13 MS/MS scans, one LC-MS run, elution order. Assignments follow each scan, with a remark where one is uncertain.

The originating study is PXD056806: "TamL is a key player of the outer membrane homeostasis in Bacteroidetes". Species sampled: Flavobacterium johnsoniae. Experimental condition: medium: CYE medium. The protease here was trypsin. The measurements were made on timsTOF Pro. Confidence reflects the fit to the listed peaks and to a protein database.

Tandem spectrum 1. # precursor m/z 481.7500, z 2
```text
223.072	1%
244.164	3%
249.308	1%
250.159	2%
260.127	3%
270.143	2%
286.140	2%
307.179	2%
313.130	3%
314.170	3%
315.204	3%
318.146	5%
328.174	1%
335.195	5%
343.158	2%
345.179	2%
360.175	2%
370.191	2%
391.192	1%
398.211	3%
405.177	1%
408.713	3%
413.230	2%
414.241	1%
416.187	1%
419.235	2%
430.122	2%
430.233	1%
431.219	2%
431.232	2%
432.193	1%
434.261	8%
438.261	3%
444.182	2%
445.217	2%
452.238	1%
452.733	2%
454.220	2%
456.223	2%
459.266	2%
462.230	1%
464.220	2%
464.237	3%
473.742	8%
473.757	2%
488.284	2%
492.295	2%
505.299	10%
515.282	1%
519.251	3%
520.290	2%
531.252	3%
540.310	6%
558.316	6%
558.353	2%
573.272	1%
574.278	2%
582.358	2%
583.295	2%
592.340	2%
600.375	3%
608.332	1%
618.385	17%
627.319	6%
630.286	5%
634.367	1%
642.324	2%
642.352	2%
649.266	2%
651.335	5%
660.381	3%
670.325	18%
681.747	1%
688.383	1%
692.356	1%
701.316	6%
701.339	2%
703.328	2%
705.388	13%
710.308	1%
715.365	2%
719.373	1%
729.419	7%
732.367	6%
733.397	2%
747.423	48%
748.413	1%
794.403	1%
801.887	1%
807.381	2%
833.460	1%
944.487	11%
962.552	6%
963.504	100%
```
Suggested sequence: EQFKDAPK
Est. probability: 0.90
Measured neutral mass: 961.485 Da
Peak annotations: 244.164: y2, 315.204: y3, 360.175: b6++, 405.177: b3, 408.713: y7-NH3++, 430.233: y4, 540.310: y5-H2O, 558.316: y5, 630.286: b5-H2O, 701.316: b6-H2O, 705.388: y6, 833.460: y7

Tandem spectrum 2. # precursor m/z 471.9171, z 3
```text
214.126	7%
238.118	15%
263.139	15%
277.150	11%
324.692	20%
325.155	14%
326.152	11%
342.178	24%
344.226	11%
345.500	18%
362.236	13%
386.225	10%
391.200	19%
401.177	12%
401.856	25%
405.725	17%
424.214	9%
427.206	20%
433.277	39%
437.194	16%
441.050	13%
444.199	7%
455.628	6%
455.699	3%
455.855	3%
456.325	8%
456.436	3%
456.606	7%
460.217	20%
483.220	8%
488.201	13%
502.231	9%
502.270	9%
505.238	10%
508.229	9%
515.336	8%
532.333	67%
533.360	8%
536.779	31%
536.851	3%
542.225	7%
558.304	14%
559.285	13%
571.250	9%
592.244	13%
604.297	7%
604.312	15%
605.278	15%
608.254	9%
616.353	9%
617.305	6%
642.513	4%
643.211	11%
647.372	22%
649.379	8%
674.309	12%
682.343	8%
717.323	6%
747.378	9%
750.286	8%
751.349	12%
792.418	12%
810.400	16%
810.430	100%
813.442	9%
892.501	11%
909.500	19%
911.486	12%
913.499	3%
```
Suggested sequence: NNLYVYDVASKK
Est. probability: 0.99
Measured neutral mass: 1412.729 Da
Peak annotations: 325.155: b3-NH3, 342.178: b3, 344.226: y3-H2O, 362.236: y3, 405.725: y7++, 433.277: y4, 505.238: b4, 536.779: y9++, 604.312: b5, 647.372: y6, 792.418: y7-H2O, 810.430: y7, 909.500: y8

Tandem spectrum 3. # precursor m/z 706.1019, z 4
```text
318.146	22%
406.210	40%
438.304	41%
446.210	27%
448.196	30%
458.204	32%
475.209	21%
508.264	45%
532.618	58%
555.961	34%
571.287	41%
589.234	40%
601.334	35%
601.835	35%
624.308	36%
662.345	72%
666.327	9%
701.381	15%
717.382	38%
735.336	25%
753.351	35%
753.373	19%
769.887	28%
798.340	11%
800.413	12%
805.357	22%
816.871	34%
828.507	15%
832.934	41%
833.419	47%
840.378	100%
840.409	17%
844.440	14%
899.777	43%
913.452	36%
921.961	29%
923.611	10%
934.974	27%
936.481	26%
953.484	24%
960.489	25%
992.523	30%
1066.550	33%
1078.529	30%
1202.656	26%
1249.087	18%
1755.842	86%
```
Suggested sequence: KPVLKPGENHTYSSGC(cam)LLSSPYGAMK
Est. probability: 0.90
Measured neutral mass: 2820.378 Da
Peak annotations: 406.210: y4, 438.304: b4, 532.618: b15+++, 601.334: b11++, 601.835: b11++ isotope, 666.327: y6, 717.382: b13-H2O++, 735.336: y7-H2O, 753.351: y7, 769.887: b14++, 840.378: y8, 934.974: b17++, 953.484: y9, 1066.550: y10, 1078.529: b20++, 1249.087: y23++, 1755.842: b16

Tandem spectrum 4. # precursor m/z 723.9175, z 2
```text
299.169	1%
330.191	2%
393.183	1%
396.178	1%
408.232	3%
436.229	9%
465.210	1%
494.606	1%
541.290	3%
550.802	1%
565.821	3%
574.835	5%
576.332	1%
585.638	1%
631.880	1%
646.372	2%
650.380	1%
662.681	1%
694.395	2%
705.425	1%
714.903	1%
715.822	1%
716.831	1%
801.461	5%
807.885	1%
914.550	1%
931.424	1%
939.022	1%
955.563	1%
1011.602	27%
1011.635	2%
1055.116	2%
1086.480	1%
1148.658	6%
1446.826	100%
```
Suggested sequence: ANIHPLPVLVSMR
Est. probability: 0.90
Measured neutral mass: 1445.820 Da
Peak annotations: 299.169: b3, 408.232: a4, 436.229: b4, 565.821: y10-H2O++, 574.835: y10++, 646.372: b6, 714.903: precursor-H2O++, 801.461: y7, 914.550: y8, 955.563: b9, 1011.602: y9, 1148.658: y10, 1446.826: precursor

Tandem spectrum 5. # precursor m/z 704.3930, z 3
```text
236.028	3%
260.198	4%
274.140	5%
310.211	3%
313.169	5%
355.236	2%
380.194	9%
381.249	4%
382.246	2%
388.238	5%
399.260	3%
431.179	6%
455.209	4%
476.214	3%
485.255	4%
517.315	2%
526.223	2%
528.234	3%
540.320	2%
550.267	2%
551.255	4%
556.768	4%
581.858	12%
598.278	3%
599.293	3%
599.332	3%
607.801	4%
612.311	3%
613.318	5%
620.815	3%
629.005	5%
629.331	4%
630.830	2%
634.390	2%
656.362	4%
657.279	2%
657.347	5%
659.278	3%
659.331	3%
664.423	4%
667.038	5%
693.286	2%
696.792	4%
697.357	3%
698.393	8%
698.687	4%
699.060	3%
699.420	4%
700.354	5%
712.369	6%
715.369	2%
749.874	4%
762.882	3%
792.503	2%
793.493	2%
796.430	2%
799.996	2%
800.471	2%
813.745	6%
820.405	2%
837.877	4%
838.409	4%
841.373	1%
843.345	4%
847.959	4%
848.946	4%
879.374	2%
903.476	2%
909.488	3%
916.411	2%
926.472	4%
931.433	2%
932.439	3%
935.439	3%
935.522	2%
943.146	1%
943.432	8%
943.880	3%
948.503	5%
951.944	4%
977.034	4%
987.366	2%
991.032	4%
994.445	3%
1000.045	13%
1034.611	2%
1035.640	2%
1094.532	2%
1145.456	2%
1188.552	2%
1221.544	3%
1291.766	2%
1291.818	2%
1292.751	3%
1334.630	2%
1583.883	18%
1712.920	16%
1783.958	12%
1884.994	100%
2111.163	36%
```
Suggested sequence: LLTAEEYEKEIQLYLKK
Est. probability: 0.99
Measured neutral mass: 2110.157 Da
Peak annotations: 310.211: b3-H2O, 355.236: int(IQL), 381.249: b4-H2O, 388.238: y6-NH3++, 399.260: b4, 431.179: int(TAEE), 581.858: y9++, 629.005: y15+++, 657.347: b6, 698.393: precursor-H2O+++, 715.369: b12-H2O++, 792.503: y6, 820.405: b7, 847.959: y13-H2O++, 931.433: b8-H2O, 991.032: y16-NH3++, 1034.611: y8, 1291.766: y10, 1583.883: y12, 1712.920: y13, 1783.958: y14, 1884.994: y15, 2111.163: precursor

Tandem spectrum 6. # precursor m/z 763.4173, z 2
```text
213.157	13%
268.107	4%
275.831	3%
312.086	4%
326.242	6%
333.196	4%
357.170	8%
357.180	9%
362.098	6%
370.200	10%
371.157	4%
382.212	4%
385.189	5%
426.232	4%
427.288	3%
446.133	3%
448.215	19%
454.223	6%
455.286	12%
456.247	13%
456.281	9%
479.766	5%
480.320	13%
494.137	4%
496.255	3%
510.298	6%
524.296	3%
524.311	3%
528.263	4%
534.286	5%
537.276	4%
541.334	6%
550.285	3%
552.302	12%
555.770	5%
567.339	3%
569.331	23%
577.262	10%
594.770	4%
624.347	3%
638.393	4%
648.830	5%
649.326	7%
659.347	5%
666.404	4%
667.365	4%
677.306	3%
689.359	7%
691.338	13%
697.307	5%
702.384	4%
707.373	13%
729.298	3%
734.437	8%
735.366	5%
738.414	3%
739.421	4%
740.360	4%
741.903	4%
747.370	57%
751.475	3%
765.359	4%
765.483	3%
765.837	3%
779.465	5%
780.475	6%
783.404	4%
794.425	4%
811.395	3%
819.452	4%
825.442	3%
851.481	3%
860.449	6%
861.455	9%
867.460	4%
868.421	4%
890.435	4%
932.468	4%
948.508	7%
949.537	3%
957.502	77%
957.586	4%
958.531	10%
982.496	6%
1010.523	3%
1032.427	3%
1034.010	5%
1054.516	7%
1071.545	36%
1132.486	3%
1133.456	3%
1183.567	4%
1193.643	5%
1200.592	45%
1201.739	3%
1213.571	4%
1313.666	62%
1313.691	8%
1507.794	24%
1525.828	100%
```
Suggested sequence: LVLENPIGLEDWK
Est. probability: 0.99
Measured neutral mass: 1524.820 Da
Peak annotations: 213.157: b2, 326.242: b3, 333.196: y2, 427.288: a4, 448.215: y3, 455.286: b4, 456.247: int(VLEN), 541.334: a5, 552.302: b5-NH3, 569.331: b5, 577.262: y4, 648.830: y11-NH3++, 649.326: y11-NH3++ isotope, 747.370: y6, 751.475: a7, 779.465: b7, 819.452: b8-NH3, 860.449: y7, 957.502: y8, 1054.516: y9-NH3, 1071.545: y9, 1183.567: y10-NH3, 1193.643: b11, 1200.592: y10, 1313.666: y11, 1525.828: precursor

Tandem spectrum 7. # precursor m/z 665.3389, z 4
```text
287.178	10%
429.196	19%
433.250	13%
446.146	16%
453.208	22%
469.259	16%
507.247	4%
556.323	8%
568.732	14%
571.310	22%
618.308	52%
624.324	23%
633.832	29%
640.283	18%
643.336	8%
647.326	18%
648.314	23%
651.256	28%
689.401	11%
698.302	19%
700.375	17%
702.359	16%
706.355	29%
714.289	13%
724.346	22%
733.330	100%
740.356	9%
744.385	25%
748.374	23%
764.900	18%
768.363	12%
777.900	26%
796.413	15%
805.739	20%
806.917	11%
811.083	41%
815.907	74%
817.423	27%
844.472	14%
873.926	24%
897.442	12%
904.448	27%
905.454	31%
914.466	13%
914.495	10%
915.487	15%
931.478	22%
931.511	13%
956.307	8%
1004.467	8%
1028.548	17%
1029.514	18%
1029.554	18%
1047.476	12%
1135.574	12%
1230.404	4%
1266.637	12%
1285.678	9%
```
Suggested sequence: DLAEIFSKEEFHALPVVDNDELK
Est. probability: 0.90
Measured neutral mass: 2657.326 Da
Peak annotations: 429.196: b4, 571.310: y10++, 618.308: y5, 706.355: y18+++, 733.330: y6, 806.917: b14-H2O++, 815.907: b14++, 905.454: b16-NH3++, 931.478: y8, 1135.574: b20++

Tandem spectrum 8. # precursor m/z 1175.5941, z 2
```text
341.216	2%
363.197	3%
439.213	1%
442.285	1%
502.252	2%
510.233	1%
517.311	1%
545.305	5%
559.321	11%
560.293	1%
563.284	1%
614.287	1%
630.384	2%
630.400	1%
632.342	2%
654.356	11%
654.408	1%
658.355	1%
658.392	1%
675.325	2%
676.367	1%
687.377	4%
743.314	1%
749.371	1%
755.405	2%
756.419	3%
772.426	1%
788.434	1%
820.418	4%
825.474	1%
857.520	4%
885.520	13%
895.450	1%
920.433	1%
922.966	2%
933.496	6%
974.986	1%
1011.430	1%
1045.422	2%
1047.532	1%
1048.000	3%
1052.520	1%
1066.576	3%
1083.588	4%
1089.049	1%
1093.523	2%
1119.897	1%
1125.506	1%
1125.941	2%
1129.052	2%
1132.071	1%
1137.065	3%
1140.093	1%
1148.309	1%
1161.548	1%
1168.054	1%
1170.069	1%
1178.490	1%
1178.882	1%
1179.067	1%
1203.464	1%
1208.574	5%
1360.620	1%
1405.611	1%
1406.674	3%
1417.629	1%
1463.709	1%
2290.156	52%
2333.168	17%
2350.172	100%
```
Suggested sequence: GLFSSALSGIGTFENNTPDGPIR
Est. probability: 0.90
Measured neutral mass: 2349.174 Da
Peak annotations: 442.285: y4, 563.284: b6, 654.356: y6, 658.355: b7-H2O, 676.367: b7, 755.405: y7, 820.418: b9, 933.496: b10, 1463.709: b15-H2O, 2350.172: precursor

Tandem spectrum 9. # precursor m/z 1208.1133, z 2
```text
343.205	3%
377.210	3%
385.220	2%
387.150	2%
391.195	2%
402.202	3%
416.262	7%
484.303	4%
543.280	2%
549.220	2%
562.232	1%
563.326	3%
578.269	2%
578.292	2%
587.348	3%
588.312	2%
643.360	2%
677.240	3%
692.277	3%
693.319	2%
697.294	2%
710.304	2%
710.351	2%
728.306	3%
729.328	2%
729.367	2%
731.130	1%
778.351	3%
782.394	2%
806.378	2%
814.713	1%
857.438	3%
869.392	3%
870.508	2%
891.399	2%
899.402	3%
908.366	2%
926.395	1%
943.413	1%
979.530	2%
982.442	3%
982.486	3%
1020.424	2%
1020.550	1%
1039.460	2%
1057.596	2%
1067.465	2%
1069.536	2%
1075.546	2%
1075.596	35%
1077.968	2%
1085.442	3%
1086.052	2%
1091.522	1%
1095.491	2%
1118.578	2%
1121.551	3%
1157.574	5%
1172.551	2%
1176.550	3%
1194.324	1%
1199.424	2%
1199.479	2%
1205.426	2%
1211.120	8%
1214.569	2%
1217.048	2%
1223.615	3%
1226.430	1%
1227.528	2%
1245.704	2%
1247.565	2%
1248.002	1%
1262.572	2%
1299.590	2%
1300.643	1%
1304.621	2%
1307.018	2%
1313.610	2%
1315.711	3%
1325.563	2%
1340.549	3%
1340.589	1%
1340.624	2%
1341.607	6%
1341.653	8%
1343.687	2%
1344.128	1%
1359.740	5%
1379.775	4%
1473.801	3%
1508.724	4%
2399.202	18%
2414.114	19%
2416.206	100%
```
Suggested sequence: TFMNSFNTLNGIPATGSVFLQR
Est. probability: 0.90
Measured neutral mass: 2414.212 Da
Peak annotations: 416.262: y3, 563.326: y4, 710.304: b6-H2O, 728.306: b6, 943.413: b8, 1039.460: b9-NH3, 1057.596: y10-H2O, 1075.546: y20-NH3++, 1075.596: y10, 1157.574: y21++, 1227.528: b11, 1245.704: y12, 1340.624: b12, 1359.740: y13, 1508.724: b14

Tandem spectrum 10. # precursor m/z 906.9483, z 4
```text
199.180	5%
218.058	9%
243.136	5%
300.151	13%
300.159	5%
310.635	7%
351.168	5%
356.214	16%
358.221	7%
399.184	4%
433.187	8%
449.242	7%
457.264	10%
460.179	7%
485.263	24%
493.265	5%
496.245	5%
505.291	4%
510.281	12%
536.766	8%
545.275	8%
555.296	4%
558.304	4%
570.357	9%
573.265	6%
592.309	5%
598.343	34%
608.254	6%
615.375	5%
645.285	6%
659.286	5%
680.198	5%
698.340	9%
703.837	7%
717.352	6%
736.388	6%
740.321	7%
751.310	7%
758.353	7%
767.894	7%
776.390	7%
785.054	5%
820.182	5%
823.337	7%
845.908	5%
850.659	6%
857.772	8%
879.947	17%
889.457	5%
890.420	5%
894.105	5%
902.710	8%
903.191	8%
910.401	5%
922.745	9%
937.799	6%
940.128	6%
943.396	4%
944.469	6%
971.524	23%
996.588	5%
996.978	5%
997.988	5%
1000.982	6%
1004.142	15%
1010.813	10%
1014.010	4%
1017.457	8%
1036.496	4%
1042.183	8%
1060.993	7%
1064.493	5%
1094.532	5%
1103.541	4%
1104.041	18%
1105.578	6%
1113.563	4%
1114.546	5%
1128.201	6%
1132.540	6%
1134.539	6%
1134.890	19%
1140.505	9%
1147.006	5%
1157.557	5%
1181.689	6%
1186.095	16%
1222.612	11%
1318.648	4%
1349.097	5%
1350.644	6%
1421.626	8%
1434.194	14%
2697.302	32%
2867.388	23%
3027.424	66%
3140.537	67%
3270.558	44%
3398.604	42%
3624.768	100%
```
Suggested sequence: IIEELC(cam)GIEQAYITTIHSFTTDQSLHDQPHK
Est. probability: 0.90
Measured neutral mass: 3623.764 Da
Peak annotations: 199.180: a2, 356.214: b3, 449.242: int(AYIT), 457.264: a4, 485.263: b4, 536.766: y9-NH3++, 545.275: y9++, 598.343: b5, 698.340: y18+++, 703.837: y12++, 944.469: y8-NH3, 1094.532: y19-H2O++, 1103.541: y19++, 1114.546: b29+++, 1434.194: y25++, 2697.302: y23, 2867.388: y25, 3027.424: y26, 3140.537: y27, 3398.604: y29, 3624.768: precursor

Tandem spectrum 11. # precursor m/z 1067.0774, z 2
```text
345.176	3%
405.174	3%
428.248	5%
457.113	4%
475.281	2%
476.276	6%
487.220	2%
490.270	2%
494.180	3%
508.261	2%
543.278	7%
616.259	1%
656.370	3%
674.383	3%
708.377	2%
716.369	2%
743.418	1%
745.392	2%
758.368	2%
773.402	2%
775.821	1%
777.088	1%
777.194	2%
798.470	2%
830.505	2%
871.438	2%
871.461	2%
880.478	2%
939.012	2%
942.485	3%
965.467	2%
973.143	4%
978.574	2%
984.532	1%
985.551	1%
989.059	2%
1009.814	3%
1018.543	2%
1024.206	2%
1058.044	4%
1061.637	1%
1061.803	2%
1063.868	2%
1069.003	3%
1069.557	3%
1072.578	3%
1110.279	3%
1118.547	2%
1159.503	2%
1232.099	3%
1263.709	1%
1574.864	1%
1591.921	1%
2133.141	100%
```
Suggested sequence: VGTGLDSQILGDFEIISQIK
Est. probability: 0.90
Measured neutral mass: 2132.140 Da
Peak annotations: 428.248: b5, 475.281: y4, 543.278: b6, 743.418: y13-H2O++, 758.368: b8, 830.505: y7, 871.461: b9, 984.532: b10, 2133.141: precursor

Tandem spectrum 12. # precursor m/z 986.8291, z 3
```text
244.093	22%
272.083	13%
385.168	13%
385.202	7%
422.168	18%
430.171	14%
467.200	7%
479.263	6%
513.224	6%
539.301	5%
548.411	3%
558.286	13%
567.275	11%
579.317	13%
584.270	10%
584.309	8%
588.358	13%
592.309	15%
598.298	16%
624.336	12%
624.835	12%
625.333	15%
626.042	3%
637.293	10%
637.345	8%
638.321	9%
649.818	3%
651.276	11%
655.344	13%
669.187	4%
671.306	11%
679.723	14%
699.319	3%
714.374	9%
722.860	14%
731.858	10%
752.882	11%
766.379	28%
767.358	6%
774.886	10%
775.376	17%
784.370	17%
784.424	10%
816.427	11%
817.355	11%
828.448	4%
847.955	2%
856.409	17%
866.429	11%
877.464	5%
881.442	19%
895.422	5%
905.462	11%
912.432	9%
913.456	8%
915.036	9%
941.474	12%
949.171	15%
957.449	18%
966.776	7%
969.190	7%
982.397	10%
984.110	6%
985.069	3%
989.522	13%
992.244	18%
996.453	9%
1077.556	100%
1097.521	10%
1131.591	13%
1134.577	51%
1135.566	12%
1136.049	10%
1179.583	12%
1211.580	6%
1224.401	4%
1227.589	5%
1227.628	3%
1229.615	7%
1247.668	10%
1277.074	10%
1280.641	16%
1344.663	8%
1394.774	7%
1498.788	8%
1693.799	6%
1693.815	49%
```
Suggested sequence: NENLLAEGATTIAYSYIGPELTEAVYR
Est. probability: 0.90
Measured neutral mass: 2957.465 Da
Peak annotations: 244.093: b2, 567.275: b5-NH3, 584.309: b5, 624.336: y11++, 624.835: y11++ isotope, 625.333: y11++ 2nd isotope, 638.321: b6-NH3, 655.344: b6, 766.379: b7-H2O, 767.358: b7-NH3, 784.370: b7, 866.429: y15++, 895.422: b9-NH3, 912.432: b9, 996.453: b10-NH3, 1077.556: y9, 1097.521: b11-NH3, 1134.577: y10, 1179.583: y22-NH3++, 1227.628: b12, 1247.668: y11, 1280.641: b13-H2O, 1693.815: b16-H2O

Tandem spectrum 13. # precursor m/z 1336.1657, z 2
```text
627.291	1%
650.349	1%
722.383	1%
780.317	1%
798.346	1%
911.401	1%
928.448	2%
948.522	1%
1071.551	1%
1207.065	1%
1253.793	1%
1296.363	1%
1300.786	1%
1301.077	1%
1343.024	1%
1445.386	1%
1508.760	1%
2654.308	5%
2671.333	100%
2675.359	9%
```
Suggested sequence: STNINNNGLPNIDDLQNLANELFK
Est. probability: 0.60
Also possible: something else (confidence 0.40)
Measured neutral mass: 2670.317 Da
Peak annotations: 650.349: y5, 798.346: b8-NH3, 928.448: b9, 948.522: y8, 1071.551: y19++, 2671.333: precursor